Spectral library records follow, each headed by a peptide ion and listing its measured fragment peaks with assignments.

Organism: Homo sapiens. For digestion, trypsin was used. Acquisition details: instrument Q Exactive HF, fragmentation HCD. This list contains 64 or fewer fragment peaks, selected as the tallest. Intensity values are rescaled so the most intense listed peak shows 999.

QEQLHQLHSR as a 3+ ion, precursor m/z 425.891
101.072 179 a1
102.056 106 imm. E
110.072 388 imm. H
119.082 120
120.082 999
129.067 72
129.103 459
130.086 137
136.077 200
141.103 66
142.123 89
143.119 245
147.114 181
152.108 63
159.114 71
169.098 83
171.113 61
173.129 79
175.071 81
175.120 402 y1
181.098 59
185.165 673
186.125 67
187.108 96
187.146 165
197.129 75
199.182 62
201.125 63
213.161 198
215.143 89
230.115 142 a2
240.099 64 b2-18
262.152 168 y2
312.181 91
329.148 71
361.722 81
375.235 61
389.213 134 y6^2
391.230 67
399.214 152 y3
404.222 64
413.227 232
428.213 80
445.753 59 y7^2
501.275 89 y8-17^2
512.297 285 y4
516.299 61
535.288 73
538.835 220
565.298 159 y9-18^2
574.304 123 y9^2
629.334 78
629.823 205
630.318 125
634.355 100
638.333 83 precursor^2
640.354 228 y5
653.339 58
688.861 166
722.432 339
749.467 114
754.380 65
777.416 254 y6
890.506 87 y7
Estimated probability: 0.90

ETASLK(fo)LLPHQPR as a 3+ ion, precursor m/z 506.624
110.072 285 imm. H
112.075 217
120.082 337
129.103 380
130.087 125
136.076 515
140.072 138
143.118 249
147.114 118
156.078 143
157.134 473
173.129 276
175.120 416 y1
183.113 112
183.151 130
185.093 140
185.129 532
187.144 153
199.182 183
200.141 279
201.124 155
213.088 111 b2-18
228.134 146
235.117 113
249.163 287
253.194 206
266.117 110
270.183 268
272.175 271 y2
282.147 129
300.158 143
317.677 228 y5^2
337.187 144
350.223 141
357.214 146 internal SLK(fo)
383.261 131
400.234 110 y3
449.786 146
508.279 115
508.803 214 y8^2
537.282 150 y4
573.299 140
614.355 301
615.348 117
622.305 117
634.345 999 y5
643.367 120
671.385 159
699.444 827
702.846 107
713.412 119
735.387 180
742.446 225
747.430 240 y6
784.377 115
787.402 160
814.435 112
828.493 258
829.465 135
860.505 187 y7
881.418 121
898.411 107
899.517 229
900.488 114
Estimated probability: 0.90